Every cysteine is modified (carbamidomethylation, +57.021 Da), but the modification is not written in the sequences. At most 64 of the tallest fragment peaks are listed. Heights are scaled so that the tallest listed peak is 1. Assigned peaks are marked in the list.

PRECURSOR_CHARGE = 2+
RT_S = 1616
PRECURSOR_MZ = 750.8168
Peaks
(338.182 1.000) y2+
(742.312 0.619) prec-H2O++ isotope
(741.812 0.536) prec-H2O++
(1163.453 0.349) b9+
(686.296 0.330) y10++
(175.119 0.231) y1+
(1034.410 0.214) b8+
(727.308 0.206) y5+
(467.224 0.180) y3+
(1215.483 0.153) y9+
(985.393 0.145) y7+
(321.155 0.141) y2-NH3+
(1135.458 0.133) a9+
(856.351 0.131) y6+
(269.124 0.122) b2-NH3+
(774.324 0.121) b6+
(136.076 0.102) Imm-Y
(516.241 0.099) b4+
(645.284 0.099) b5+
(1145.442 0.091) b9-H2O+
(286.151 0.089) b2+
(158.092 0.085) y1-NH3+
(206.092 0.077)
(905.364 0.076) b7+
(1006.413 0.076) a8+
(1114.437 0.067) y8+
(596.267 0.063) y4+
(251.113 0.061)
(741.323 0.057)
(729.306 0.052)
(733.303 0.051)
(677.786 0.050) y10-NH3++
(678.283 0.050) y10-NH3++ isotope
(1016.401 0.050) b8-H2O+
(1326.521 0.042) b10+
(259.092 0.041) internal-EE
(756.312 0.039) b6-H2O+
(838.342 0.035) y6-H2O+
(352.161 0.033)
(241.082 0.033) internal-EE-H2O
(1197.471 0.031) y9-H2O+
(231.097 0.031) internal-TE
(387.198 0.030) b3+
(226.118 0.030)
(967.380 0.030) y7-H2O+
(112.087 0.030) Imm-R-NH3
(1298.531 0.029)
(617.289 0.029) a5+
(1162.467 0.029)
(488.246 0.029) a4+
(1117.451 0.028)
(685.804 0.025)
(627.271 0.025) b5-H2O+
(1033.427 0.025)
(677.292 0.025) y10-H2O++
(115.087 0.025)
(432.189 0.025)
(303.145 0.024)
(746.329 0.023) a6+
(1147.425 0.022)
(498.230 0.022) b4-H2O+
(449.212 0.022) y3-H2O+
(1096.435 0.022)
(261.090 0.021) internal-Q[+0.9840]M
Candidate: ERTEEQ[+0.9840]MEEYR
Est. probability: 0.99
Modified residues: deamidation on Q6
Chemical formula: C60H93N17O26S
Calculated monoisotopic mass: 1499.6198 Da
Intensity explained: 91%
Cleavages seen: 10 of 10
Order not shown by the fragments: none

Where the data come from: Material from Homo sapiens was analysed. Protein digestion was performed with trypsin. Tandem mass spectra were obtained by HCD.